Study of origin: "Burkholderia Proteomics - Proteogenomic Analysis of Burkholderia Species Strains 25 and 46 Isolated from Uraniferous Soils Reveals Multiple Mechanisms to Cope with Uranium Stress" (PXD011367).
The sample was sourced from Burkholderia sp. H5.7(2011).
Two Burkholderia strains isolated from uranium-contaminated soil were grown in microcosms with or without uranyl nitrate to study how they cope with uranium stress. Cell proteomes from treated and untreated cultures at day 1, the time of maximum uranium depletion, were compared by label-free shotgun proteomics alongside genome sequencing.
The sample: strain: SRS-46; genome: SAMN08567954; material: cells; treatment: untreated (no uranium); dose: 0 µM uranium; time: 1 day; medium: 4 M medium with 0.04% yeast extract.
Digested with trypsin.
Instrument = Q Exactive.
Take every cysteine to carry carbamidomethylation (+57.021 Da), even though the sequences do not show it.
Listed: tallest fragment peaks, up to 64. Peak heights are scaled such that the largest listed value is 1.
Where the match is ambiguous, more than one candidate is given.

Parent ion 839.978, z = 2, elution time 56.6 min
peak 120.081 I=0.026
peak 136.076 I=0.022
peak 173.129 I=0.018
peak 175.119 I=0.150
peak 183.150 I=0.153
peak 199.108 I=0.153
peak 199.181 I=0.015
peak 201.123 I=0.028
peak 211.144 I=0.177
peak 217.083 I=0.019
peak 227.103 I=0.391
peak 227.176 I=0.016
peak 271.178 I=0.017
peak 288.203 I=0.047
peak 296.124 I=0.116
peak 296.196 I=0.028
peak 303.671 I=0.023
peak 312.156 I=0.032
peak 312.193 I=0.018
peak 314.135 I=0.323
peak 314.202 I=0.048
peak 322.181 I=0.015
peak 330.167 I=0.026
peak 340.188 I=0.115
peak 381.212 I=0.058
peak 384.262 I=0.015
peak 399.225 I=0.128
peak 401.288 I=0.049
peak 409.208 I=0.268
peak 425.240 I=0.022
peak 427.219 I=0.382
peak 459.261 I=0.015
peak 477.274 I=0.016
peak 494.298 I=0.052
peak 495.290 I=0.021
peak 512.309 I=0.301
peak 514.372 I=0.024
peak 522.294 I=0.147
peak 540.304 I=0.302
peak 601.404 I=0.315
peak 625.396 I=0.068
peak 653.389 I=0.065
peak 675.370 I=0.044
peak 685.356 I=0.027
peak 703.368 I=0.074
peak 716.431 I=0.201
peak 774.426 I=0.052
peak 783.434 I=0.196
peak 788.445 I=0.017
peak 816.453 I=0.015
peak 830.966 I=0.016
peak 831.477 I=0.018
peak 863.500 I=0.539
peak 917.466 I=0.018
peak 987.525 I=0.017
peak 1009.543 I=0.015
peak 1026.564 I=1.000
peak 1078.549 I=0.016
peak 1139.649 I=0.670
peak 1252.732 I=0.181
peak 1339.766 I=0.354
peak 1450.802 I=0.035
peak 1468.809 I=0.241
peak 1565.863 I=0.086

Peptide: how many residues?
Residues: 14.

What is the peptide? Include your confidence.
IPESLLYFDSLLLR (very strong)

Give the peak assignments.
imm F = 120.08; imm Y = 136.08; SL-CO internal = 173.13; y1 = 175.12; a2 = 183.15; PE-CO internal = 199.11; LL-CO internal = 199.18; SL internal = 201.12; b2 = 211.14; ES internal = 217.08; PE internal = 227.10; LL internal = 227.18; y2-NH3 = 271.18; y2 = 288.20; PES-H2O internal = 296.12; ESL-H2O internal = 312.16; a3 = 312.19; PES internal = 314.14; b3-H2O = 322.18; ESL internal = 330.17; b3 = 340.19; y3-NH3 = 384.26; a4 = 399.23; y3 = 401.29; b4-H2O = 409.21; b4 = 427.22; SLLY internal = 477.27; a5 = 512.31; y4 = 514.37; b5-H2O = 522.29; b5 = 540.30; y5 = 601.40; a6 = 625.40; b6 = 653.39; PESLLY internal = 703.37; y6 = 716.43; y13-H2O++ = 774.43; y13++ = 783.43; b7 = 816.45; precursor-H2O++ = 830.97; y7 = 863.50; y8-NH3 = 1009.54; y8 = 1026.56; b9 = 1078.55; y9 = 1139.65; y10 = 1252.73; y11 = 1339.77; y12-H2O = 1450.80; y12 = 1468.81; y13 = 1565.86

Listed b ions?
b2, b3, b4, b5, b6, b7 and b9.

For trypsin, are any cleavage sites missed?
None were missed.